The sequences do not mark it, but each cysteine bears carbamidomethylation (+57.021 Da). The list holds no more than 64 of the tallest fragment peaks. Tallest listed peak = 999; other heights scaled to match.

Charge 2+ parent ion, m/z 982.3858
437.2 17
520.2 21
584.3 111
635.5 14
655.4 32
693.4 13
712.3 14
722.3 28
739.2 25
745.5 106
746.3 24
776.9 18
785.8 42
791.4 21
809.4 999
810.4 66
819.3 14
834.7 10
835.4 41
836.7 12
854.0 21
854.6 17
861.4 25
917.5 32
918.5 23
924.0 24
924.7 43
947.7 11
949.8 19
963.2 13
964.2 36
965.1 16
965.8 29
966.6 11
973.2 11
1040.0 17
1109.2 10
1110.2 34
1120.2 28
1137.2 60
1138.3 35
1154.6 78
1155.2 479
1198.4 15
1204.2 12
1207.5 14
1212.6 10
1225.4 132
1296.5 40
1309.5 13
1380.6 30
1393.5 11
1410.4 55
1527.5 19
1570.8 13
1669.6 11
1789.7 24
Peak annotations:
| m/z | ion |
|---|---|
| 437.2 | y3 |
| 584.3 | y4 |
| 655.4 | y5 |
| 722.3 | b6-NH3 |
| 739.2 | b6 |
| 785.8 | y14++ |
| 791.4 | y7-H2O |
| 809.4 | y7 |
| 810.4 | y7 iso1 |
| 835.4 | y15++ |
| 1155.2 | b10 |
| 1225.4 | y11 |
| 1296.5 | y12 |
| 1309.5 | b12 |
| 1380.6 | b13 |
| 1410.4 | y13 |
| 1789.7 | b16 |
Proposed peptide: YMVCNADEGDPGAFM[Oxidation]DR - firm
Mods: oxidation on M15; Calculated monoisotopic mass: 1962.7546 Da; Explained intensity: 69%; Cleavages seen: 10 of 16; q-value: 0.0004; Order not shown by the fragments: Y1-M2, D7-D10, P11-G12, M15-D16

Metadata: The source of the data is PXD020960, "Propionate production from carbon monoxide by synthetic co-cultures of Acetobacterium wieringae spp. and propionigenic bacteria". Species listed for the study: Acetobacterium wieringae and Anaerotignum neopropionicum DSM 3847. The sample: strain: Acetobacterium wieringae strain JM + Anaerotignum neopropionicum DSM 3847; material: cell pellet; treatment: carbon monoxide with 20 mM acetate; medium: basal medium with 1 mM formate, 0.1 g/L yeast extract, 20 mM acetate, CO/N2/CO2 (50:30:20) headspace; time: day 15; extract: SDS lysate, in-gel trypsin digest; fraction: gel slice 2. Proteins were subjected to digestion with trypsin. The spectra come from LTQ Orbitrap, and fragmentation was by CID. Fragment m/z values are accurate only to about 0.5.